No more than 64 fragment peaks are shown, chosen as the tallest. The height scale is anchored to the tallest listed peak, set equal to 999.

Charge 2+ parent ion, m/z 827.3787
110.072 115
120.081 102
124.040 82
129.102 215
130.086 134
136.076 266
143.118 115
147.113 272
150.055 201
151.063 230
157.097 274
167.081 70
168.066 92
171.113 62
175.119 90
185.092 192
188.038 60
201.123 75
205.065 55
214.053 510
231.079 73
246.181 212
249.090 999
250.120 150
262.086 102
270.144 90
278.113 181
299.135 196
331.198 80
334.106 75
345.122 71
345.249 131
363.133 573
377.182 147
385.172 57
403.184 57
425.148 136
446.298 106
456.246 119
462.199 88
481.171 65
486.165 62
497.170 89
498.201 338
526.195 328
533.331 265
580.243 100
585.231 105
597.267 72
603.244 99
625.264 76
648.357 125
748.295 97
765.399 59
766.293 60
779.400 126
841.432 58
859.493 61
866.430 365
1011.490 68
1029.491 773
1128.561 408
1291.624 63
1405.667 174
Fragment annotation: 147.113 y1, 246.181 y2, 345.249 y3, 446.298 y4, 533.331 y5, 648.357 y6, 779.400 y7, 866.430 y8, 1029.491 y9, 1128.561 y10, 1291.624 y11, 1405.667 y12, 249.090 b2, 363.133 b3, 526.195 b4, 625.264 b5, 129.102 y1-H2O, 130.086 y1-NH3, 1011.490 y9-H2O, 185.092 b2-CH4SO, 231.079 b2-H2O, 299.135 b3-CH4SO, 345.122 b3-H2O, 462.199 b4-CH4SO, 498.201 a4, 597.267 a5, 201.123 int(TV), 250.120 int(NY-CO), 262.086 int(M[+15.9949]N), 278.113 int(NY), 334.106 int(SMD), 377.182 int(NYV), 403.184 int(DSTV), 425.148 int(M[+15.9949]NY), 497.170 int(YSMD), 136.076 immonium Y
Candidates:
1. TM[+15.9949]NYVYSMDSTVVK (prob. 99%)
Formula: C71H112N16O25S2; Calculated monoisotopic mass: 1652.7426 Da; Backbone bonds with an ion: 12 of 13; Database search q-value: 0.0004; Protein: Nucleolar protein 10 isoform X10 (LOC118273387, A0A9R0DMC6); Protein's organism: Spodoptera frugiperda; Residues whose order the peaks leave open: T1-M2

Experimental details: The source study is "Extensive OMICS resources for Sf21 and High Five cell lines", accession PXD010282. Organisms in this study: Spodoptera frugiperda and Trichoplusia ni. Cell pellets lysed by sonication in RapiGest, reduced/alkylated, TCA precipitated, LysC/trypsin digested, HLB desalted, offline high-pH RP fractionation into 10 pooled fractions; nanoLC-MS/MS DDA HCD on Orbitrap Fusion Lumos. Experimental condition: strain: Sf21; material: cells; extract: tryptic peptides, high pH reversed-phase prefractionated; method: MaxQuant Andromeda peak list, HCD FTMS. Cleaved with trypsin. The software merged each recognised isotope cluster into one peak at charge 1.